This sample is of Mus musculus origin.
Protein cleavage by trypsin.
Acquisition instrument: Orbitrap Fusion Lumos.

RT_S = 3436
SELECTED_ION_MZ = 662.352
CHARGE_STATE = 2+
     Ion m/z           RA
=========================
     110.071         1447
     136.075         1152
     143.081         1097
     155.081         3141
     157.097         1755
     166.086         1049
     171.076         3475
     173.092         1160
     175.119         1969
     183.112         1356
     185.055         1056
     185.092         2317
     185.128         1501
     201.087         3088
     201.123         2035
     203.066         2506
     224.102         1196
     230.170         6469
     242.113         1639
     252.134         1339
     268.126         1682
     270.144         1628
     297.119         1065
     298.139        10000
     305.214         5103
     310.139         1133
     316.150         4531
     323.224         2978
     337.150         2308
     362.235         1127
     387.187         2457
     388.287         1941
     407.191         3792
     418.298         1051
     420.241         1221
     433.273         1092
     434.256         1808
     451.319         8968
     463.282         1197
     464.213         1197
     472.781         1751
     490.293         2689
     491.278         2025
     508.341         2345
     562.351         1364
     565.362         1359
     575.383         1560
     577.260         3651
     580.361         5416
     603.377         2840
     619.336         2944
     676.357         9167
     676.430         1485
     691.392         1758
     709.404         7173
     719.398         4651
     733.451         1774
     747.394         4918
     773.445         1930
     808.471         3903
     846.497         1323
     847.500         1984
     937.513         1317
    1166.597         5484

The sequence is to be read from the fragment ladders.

Precursor m/z 662.352, charge 2+, neutral mass 1322.689 Da.

y ladder as read from the C-terminus, with water plus a proton (19.018) as the base:
y1 451.319: +432.301 = K(+304.21)
y2 580.361: +129.042 = E
y3 709.404: +129.043 = E
y4 808.471: +99.067 = V
y5 937.513: +129.042 = E
From the last y ion up to MH+: 386.18 = unidentified residues

Take a proton (1.007) as the start and read the b series from the N-terminus:
b2 203.066: +202.059 = a mass that would fit A + M, or D + S
b3 316.150: +113.084 = L/I
b4 387.187: +71.037 = A

What the steps support is <202.059>LAEVEEK[+304.2071]; they leave the rest open. L is written for L/I.

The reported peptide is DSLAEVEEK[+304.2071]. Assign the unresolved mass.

Gap 202.059 -> DS (202.059)
Calculated mass 1322.689 Da; observed 1322.689 Da.

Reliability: high, 99%
Interpreted peaks:
185.06: b2-H2O
203.07: b2
298.14: b3-H2O
305.21: whole tag
316.15: b3
387.19: b4
451.32: y1
562.35: y2-H2O
580.36: y2
691.39: y3-H2O
709.40: y3
808.47: y4
937.51: y5